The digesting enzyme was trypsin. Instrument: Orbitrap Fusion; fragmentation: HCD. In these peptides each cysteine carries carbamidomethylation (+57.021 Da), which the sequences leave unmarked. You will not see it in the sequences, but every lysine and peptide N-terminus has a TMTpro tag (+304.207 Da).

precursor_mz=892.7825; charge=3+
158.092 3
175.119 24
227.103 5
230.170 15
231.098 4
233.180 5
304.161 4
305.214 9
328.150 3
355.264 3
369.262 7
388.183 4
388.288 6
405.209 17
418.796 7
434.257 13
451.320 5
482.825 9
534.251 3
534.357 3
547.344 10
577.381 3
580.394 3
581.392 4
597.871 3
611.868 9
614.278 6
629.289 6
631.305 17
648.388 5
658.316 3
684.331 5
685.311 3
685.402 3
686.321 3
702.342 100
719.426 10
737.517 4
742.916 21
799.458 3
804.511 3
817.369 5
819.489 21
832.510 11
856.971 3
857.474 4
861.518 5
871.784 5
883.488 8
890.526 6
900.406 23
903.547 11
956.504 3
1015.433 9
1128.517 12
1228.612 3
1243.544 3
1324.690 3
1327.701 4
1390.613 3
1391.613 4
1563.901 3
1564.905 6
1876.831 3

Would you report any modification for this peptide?
Yes. Modification list: oxidation on M10.

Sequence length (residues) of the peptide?
Number of residues: 17.

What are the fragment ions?
175.119 → y1 +R
304.161 → y2 +E
405.209 → y3 +T
534.251 → y4 +E
631.305 → y5 +P
702.342 → y6 +A
817.369 → y7 +D
737.517 → b1 +K
369.262 → b1^2+
418.796 → b2^2+ +V
482.825 → b3^2+ +Q
547.344 → b4^2+ +E
611.868 → b5^2+ +E
685.402 → b6^2+ +F
742.916 → b7^2+ +D
799.458 → b8^2+ +I
856.971 → b9^2+ +D
158.092 → y1-NH3
388.183 → y3-NH3
614.278 → y5-NH3
684.331 → y6-H2O
685.311 → y6-NH3
900.406 → y8-CH4SO
1015.433 → y9-CH4SO
1128.517 → y10-CH4SO
1243.544 → y11-CH4SO
1390.613 → y12-CH4SO
227.103 → internal PE
231.098 → internal ET
328.150 → internal PET
305.214 → tag ion
857.474 → b9^2+ iso1
1391.613 → y12-CH4SO iso1

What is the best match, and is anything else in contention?
KVQEEFDIDM[Oxidation]DAPETER
Confidence in the match: high